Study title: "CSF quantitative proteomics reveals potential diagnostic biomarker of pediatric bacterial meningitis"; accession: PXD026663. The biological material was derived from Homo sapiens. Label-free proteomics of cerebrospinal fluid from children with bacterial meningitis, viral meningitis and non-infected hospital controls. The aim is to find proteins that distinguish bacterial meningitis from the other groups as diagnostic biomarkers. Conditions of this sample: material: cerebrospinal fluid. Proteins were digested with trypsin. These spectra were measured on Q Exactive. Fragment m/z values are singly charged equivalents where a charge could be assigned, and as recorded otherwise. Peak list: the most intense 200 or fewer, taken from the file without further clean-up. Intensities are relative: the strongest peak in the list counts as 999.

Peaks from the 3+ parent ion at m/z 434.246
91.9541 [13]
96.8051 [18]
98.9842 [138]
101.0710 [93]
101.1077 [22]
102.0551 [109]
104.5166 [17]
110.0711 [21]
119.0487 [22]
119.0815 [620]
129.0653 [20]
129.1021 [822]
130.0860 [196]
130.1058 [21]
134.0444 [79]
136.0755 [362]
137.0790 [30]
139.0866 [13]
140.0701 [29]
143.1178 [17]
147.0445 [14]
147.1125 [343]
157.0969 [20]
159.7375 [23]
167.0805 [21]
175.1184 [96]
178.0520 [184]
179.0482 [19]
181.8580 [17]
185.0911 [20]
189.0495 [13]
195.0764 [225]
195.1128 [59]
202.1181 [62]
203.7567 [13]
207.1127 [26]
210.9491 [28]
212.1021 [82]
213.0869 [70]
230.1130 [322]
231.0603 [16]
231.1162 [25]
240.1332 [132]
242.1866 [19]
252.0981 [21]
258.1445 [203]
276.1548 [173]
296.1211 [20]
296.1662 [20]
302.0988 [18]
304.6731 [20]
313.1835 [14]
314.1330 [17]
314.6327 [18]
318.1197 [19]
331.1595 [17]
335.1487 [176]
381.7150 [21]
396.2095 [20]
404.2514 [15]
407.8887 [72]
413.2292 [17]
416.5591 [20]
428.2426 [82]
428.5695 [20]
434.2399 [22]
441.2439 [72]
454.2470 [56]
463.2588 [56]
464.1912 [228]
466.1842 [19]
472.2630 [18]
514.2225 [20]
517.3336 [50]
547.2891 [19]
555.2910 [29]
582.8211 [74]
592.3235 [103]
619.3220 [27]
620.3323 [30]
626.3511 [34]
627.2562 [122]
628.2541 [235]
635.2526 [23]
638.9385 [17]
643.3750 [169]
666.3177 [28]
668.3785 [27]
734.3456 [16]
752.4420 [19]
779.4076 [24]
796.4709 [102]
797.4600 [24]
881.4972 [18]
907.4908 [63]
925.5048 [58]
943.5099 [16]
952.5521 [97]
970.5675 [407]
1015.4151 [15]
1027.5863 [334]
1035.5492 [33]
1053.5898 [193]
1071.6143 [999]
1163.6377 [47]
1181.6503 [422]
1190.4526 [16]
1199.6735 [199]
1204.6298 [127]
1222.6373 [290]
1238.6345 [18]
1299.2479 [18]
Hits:
* TQTPRAELKEK - almost certain
Modifications: none
Monoisotopic mass: 1299.7147 Da
Bonds covered: 7 of 10
Measured neutral mass: 1299.716 Da
Stretches of unproven order: P4-E7
Peak identities:
imm. Q	101.07
imm. K	101.11
imm. E	102.06
y(1)-H2O	129.10
y(1)-NH3	130.09
y(1)-H2O isotope	130.11
y(1)	147.11
a(2)	202.12
b(2)-H2O	212.10
b(2)-NH3	213.09
b(2)	230.11
b(2) isotope	231.12
y(2)-H2O	258.14
y(2)	276.15
b(3)-NH3	314.13
b(3)	331.16
y(3)	404.25
precursor-H2O+++	428.24
precursor-NH3+++	428.57
y(4)	517.33
y(8)-H2O	952.55
y(8)	970.57
y(9)	1071.61
y(10)	1199.67